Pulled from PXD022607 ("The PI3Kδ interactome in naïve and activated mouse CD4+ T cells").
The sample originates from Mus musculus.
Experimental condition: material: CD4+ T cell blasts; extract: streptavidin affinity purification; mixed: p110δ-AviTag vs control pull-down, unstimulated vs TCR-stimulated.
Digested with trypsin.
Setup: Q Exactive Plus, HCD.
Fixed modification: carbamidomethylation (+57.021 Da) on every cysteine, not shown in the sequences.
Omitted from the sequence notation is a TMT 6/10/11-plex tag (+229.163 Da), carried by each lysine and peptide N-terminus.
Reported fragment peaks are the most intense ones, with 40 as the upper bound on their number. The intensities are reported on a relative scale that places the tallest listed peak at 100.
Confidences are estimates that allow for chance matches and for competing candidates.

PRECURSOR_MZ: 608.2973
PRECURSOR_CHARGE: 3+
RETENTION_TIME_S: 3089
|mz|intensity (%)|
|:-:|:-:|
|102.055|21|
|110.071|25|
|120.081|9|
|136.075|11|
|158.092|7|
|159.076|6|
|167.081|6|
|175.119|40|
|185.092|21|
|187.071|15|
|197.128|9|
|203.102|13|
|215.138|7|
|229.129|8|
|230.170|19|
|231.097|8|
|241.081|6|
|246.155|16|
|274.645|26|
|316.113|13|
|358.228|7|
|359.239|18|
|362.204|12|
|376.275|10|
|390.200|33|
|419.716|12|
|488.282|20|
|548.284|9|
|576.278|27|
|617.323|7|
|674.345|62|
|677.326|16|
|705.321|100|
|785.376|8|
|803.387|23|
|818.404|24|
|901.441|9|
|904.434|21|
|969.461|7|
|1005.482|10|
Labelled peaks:
m/z 175.119: y1 +R
m/z 246.155: y2 +A
m/z 359.239: y3 +I
m/z 488.282: y4 +E
m/z 617.323: y5 +E
m/z 674.345: y6 +G
m/z 803.387: y7 +E
m/z 904.434: y8 +T
m/z 1005.482: y9 +T
m/z 390.200: b1 +C
m/z 576.278: b2 +W
m/z 705.321: b3 +E
m/z 818.404: b4 +L
m/z 158.092: y1-NH3
m/z 229.129: y2-NH3
m/z 785.376: y7-H2O
m/z 901.441: b5-H2O
m/z 362.204: a1
m/z 548.284: a2
m/z 677.326: a3
m/z 159.076: int EG-CO
m/z 185.092: int TT-H2O
m/z 187.071: int EG
m/z 197.128: int LT-H2O
m/z 203.102: int TT
m/z 215.138: int LT
m/z 231.097: int TE
m/z 316.113: int EGE
m/z 102.055: imm(E)
m/z 230.170: cleaved tag
Peptide candidates:
#1 CWELTTEGEEIAR [0.99]
PTMs: only the fixed ones; Molecular formula: C75[13C]4H124N19[15N]O27S; Calculated monoisotopic mass: 1821.8770 Da; Precursor error: -3.8 ppm; Share of listed intensity explained: 84%; Bonds covered: 12 of 12; Stretches of unproven order: none